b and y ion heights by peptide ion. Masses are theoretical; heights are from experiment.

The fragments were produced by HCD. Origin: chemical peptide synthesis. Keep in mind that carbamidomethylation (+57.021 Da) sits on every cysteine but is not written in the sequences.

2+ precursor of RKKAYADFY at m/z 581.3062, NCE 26
182.081: 6 "y1";
285.203: 1 "b2";
324.203: 1 "b5++";
329.150: 16 "y2";
359.722: 4 "b6++";
413.298: 3 "b3";
417.235: 25 "b7++";
444.177: 1 "y3";
484.335: 3 "b4";
490.769: 100 "b8++";
515.214: 1 "y4";
647.399: 6 "b5";
678.277: 1 "y5";
718.436: 11 "b6";
749.314: 1 "y6";
833.463: 22 "b7";
877.409: 1 "y7";
980.531: 5 "b8";
1005.504: 1 "y8"

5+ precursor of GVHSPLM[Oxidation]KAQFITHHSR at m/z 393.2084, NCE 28
157.097: 19 "b2";
175.119: 44 "y1";
200.109: 38 "y3++";
239.624: 20 "b5++";
262.151: 34 "y2";
268.638: 58 "y4++";
294.156: 49 "b3";
319.162: 65 "y5++";
375.704: 24 "y6++";
381.188: 43 "b4";
399.210: 100 "y3";
408.891: 22 "y10+++";
449.238: 41 "y7++";
457.903: 75 "y11+++";
478.241: 31 "b5";
495.598: 10 "y12+++";
527.949: 13 "y13+++";
536.269: 50 "y4";
548.786: 66 "y9++";
612.833: 27 "y10++";
637.316: 78 "y5";
750.401: 17 "y6";
897.469: 14 "y7"

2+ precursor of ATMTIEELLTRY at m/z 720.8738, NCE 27
173.092: 18 "b2";
182.081: 5 "y1";
304.133: 4 "b3";
338.182: 19 "y2";
405.180: 34 "b4";
439.230: 39 "y3";
462.245: 1 "y7++";
518.264: 9 "b5";
518.787: 2 "y8++";
552.314: 38 "y4";
569.311: 1 "y9++";
630.337: 3 "b11++";
634.831: 3 "y10++";
647.307: 4 "b6";
665.398: 26 "y5";
685.355: 1 "y11++";
794.441: 36 "y6";
889.434: 5 "b8";
923.483: 100 "y7";
1002.518: 2 "b9";
1036.567: 40 "y8";
1103.565: 1 "b10";
1137.615: 40 "y9";
1259.666: 3 "b11";
1268.656: 15 "y10";
1369.703: 1 "y11"

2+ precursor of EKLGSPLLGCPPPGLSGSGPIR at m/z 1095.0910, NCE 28
175.119: 4 "y1";
258.145: 3 "b2";
371.229: 6 "b3";
515.282: 7 "b5";
567.817: 5 "y12++";
673.363: 5 "y7";
725.419: 3 "b7";
837.953: 19 "y17++";
838.503: 9 "b8";
843.468: 3 "y9";
881.469: 4 "y18++";
895.525: 3 "b9";
909.980: 4 "y19++";
940.521: 6 "y10";
966.522: 8 "y20++";
1030.570: 6 "y21++";
1037.574: 24 "y11";
1055.555: 26 "b10";
1134.627: 100 "y12";
1152.608: 2 "b11";
1294.657: 14 "y13";
1351.679: 48 "y14";
1464.763: 15 "y15";
1577.847: 3 "y16";
1674.900: 28 "y17";
1761.932: 3 "y18";
1818.953: 6 "y19"

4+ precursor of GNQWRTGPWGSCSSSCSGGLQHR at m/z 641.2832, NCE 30
172.072: 30 "b2";
175.119: 48 "y1";
300.130: 17 "b3";
312.178: 37 "y2";
377.701: 16 "y7++";
440.236: 22 "y3";
457.717: 31 "y8++";
501.233: 35 "y9++";
544.749: 26 "y10++";
588.251: 60 "y16+++";
588.265: 60 "y11++";
610.342: 24 "y5";
667.363: 65 "y6";
740.307: 51 "y14++";
754.395: 100 "y7";
800.380: 22 "b7";
914.426: 58 "y8";
1001.458: 56 "y9";
1088.490: 30 "y10";
1175.522: 36 "y11"

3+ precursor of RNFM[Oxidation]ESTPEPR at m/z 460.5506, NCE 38
175.119: 19 "y1";
249.637: 15 "y4++";
271.151: 22 "b2";
272.172: 100 "y2";
283.131: 2 "b4++";
401.214: 9 "y3";
418.220: 53 "b3";
498.267: 62 "y4";
565.255: 19 "b4";
599.315: 9 "y5";
686.347: 7 "y6";
694.298: 13 "b5";
781.330: 2 "b6";
815.389: 2 "y7"

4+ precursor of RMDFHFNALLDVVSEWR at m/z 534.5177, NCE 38
175.119: 21 "y1";
344.155: 18 "b5++";
361.198: 36 "y2";
403.176: 14 "b3";
417.689: 17 "b6++";
474.711: 84 "b7++";
490.241: 8 "y3";
510.229: 100 "b8++";
550.244: 8 "b4";
566.771: 24 "b9++";
577.273: 79 "y4";
592.291: 2 "b15+++";
623.313: 2 "b10++";
676.341: 26 "y5";
680.827: 19 "b11++";
687.303: 19 "b5";
775.410: 3 "y6";
834.372: 10 "b6";
890.437: 2 "y7"

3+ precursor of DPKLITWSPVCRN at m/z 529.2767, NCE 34
133.061: 17 "y1";
213.087: 2 "b2";
225.100: 1 "y3++";
274.634: 2 "y4++";
289.162: 2 "y2";
323.160: 82 "y5++";
334.703: 1 "b6++";
341.182: 5 "b3";
366.677: 13 "y6++";
427.742: 2 "b7++";
449.193: 32 "y3";
454.266: 10 "b4";
471.258: 1 "b8++";
548.261: 27 "y4";
567.350: 10 "b5";
645.314: 100 "y5";
668.398: 16 "b6";
687.372: 1 "y11++";
727.385: 1 "b12++";
732.346: 19 "y6";
854.477: 5 "b7";
918.425: 2 "y7";
941.509: 2 "b8"

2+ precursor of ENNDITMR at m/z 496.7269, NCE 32
175.119: 30 "y1";
244.093: 7 "b2";
306.159: 28 "y2";
407.207: 100 "y3";
520.291: 44 "y4";
635.318: 28 "y5";
749.361: 38 "y6";
863.404: 5 "y7"